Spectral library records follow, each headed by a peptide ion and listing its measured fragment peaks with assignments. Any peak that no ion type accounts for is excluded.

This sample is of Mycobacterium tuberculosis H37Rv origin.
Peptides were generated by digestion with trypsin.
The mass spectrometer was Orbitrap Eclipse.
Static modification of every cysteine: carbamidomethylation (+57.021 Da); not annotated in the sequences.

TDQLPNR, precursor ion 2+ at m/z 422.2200
158.093 7 "y1-NH3"
175.119 52 "y1"
189.088 9 "a2"
217.081 9 "b2"
272.137 9 "y2-NH3"
369.188 28 "y3-NH3"
386.216 100 "y3"
499.300 37 "y4"
610.327 10 "y5-NH3"
627.361 27 "y5"
742.388 14 "y6"
Match probability: 0.99